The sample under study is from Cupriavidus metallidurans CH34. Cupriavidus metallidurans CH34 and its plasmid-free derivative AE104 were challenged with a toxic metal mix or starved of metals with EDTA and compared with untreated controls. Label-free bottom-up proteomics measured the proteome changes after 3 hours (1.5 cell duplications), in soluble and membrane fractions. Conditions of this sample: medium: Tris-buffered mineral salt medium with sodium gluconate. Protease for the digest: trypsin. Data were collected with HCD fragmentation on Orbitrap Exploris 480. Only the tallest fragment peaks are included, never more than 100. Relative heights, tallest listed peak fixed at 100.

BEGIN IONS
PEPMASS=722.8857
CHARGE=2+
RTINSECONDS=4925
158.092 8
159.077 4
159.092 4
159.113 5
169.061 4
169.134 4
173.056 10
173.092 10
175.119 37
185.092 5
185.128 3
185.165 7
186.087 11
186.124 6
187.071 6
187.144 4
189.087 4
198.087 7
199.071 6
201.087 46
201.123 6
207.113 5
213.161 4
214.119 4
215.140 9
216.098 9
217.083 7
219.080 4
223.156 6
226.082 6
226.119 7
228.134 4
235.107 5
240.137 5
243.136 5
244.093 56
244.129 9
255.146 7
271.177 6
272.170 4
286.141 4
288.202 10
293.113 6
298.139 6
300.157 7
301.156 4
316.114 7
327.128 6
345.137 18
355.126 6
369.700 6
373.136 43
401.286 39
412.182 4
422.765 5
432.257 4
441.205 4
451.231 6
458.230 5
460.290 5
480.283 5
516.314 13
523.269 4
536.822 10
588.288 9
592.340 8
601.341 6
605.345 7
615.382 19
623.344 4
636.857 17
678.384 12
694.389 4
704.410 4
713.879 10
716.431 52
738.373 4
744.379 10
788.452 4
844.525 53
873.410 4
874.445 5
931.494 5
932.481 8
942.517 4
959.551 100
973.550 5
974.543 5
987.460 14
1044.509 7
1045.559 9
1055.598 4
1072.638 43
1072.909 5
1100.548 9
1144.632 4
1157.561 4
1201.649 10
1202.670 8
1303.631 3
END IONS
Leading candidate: GDAEIDKTVDILR [high, 99%]
Formula: C61H105N17O23 | Intensity explained: 64% | Bonds covered: 11 of 12 | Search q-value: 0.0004 | Protein match: Trigger factor (tig, Q1LM61) | Taxon: Cupriavidus metallidurans | Precursor neutral mass: 1443.757 Da | Specificity: one end was not made by the enzyme | Order taken from the database: G1-D2
Marked peaks: 959.55 (y8) | 244.09 (b3) | 844.53 (y7) | 716.43 (y6) | 201.09 (internal AE) | 1072.64 (y9) | 373.14 (b4) | 401.29 (y3) | 175.12 (y1) | 615.38 (y5) | 636.86 (y11++) | 516.31 (y4) | 173.06 (b2) | 288.20 (y2) | 173.09 (internal AE-CO) | 536.82 (y9++) | 713.88 (precursor-H2O++) | 216.10 (a3) | 244.13 (internal DK) | 215.14 (internal EI-CO) | 592.34 (y10-H2O++) | 158.09 (y1-NH3) | 316.11 (internal DAE) | 355.13 (b4-H2O) | 271.18 (y2-NH3) | 201.12 (internal TV) | 601.34 (y10++) | 226.08 (b3-H2O) | 187.07 (internal DA) | 422.77 (y7++) | 243.14 (internal EI) | 480.28 (y8++) | 1157.56 (b11) | 159.08 (internal DA-CO) | 942.52 (y8-NH3)